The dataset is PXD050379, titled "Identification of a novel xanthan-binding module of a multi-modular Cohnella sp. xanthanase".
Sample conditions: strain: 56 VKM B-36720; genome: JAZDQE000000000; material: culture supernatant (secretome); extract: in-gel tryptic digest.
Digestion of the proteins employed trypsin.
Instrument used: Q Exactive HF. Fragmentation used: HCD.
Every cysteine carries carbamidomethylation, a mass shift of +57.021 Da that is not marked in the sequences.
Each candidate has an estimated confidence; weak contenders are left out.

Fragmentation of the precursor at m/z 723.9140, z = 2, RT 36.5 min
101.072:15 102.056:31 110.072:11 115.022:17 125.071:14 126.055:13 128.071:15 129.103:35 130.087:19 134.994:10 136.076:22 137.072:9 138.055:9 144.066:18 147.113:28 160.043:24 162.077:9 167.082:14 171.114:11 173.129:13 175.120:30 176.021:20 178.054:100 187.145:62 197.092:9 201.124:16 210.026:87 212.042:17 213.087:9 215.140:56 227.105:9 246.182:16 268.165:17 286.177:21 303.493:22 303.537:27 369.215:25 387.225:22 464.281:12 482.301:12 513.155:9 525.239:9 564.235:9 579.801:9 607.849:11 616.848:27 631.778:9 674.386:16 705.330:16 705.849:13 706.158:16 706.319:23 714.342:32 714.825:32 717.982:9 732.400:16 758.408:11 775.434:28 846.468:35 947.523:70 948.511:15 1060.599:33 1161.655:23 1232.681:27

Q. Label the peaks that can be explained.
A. y1 at 147.113, y2 at 246.182, y6 at 674.386, y7 at 775.434, y8 at 846.468, y9 at 947.523, y10 at 1060.599, y11 at 1161.655, y12 at 1232.681, y12 2+ at 616.848, b2 at 215.140, b3 at 286.177, b4 at 387.225, y1-H2O at 129.103, y1-NH3 at 130.087, y7-NH3 at 758.408, y12-H2O 2+ at 607.849, b3-H2O at 268.165, b4-H2O at 369.215, b5-H2O at 482.301, a2 at 187.145, immonium Q at 101.072

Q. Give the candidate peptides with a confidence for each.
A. TLATLTATGQDKVK
Estimated probability: 99%
Alternatives: none close

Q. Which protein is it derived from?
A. Acetylornithine aminotransferase (argD, A0A3D9KDI4, Cohnella phaseoli), residues 134 to 147 (other genes whose proteins hold it: 1).

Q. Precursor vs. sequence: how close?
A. Taking 723.9118 as the calculated m/z, the error equals +3.1 ppm.